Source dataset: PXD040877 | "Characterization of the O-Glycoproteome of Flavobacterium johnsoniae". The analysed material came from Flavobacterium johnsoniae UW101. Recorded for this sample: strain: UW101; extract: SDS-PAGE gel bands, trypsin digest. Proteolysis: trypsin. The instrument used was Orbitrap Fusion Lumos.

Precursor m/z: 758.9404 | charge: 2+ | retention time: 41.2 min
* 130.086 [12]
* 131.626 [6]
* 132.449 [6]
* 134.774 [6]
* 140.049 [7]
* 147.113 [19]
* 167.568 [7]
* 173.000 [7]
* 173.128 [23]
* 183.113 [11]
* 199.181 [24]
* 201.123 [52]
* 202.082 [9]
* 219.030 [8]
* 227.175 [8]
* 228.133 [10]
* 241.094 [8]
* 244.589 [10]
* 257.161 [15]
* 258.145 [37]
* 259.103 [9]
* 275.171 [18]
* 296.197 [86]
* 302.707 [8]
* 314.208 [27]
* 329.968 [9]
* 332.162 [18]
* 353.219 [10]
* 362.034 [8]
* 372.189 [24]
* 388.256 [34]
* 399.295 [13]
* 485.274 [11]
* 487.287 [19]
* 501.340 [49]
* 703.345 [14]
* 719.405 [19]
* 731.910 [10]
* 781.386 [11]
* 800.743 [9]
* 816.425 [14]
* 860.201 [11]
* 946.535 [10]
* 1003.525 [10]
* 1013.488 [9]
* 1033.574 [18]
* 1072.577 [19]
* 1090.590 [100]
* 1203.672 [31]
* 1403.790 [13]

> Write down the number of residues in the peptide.
13 residues long.

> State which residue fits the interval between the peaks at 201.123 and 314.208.
The peaks are 113.085 apart, matching leucine or isoleucine (L/I) with residue mass 113.084.

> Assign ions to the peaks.
y1-NH3 at 130.086 | y1 at 147.113 | a2 at 173.128 | b2-H2O at 183.113 | internal-LI-CO at 199.181 | b2 at 201.123 | internal-SN at 202.082 | internal-LI at 227.175 | internal-NL at 228.133 | internal-GSN-H2O at 241.094 | y2-H2O at 257.161 | y2-NH3 at 258.145 | internal-GSN at 259.103 | y2 at 275.171 | b3-H2O at 296.197 | b3 at 314.208 | internal-LW(diox) at 332.162 | internal-IGSN at 372.189 | y3 at 388.256 | y4 at 501.340 | y5 at 719.405 | y7 at 946.535 | y8 at 1033.574 | y9-H2O at 1072.577 | y9 at 1090.590 | y10 at 1203.672 | y12 at 1403.790

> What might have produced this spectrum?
{"ISLIGSNLW(diox)IIQK": "high"}

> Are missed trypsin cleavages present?
No missed sites.

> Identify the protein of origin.
SusC-like TonB-dependent receptor (Fjoh_0403, A5FMY7), residues 1032 to 1044.